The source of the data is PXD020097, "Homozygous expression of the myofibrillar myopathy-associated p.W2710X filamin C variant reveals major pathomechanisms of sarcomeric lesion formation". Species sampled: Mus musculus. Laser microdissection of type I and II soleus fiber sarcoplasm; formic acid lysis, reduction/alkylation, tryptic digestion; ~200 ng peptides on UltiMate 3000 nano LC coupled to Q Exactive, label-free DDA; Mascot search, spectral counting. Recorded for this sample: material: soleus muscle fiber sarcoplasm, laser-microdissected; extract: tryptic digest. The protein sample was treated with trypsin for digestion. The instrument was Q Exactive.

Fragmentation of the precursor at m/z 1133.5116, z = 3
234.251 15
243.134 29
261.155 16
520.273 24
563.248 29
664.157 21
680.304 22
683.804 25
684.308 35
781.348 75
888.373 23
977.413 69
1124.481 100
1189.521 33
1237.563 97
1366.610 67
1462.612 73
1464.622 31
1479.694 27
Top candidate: FSFH(+57.02)DNTAFLEISQLEGTDSGTYTC(+57.02)SATNK (0.15); (+57.02)-FSFHDNTAFLEISQLEGTDSGTYTC(+57.02)SATNK (0.15)
These differ only in where the modification sits.
Measured neutral mass: 3397.513 Da
Peak identities (best match):
* 243.134 = internal LE
* 261.155 = y2
* 520.273 = y5
* 680.304 = y6
* 683.804 = b11²⁺
* 684.308 = b11²⁺ 13C
* 781.348 = y7
* 888.373 = b7-H2O
* 977.413 = b8
* 1124.481 = b9
* 1189.521 = y11
* 1237.563 = b10
* 1366.610 = b11
* 1462.612 = y14
* 1479.694 = b12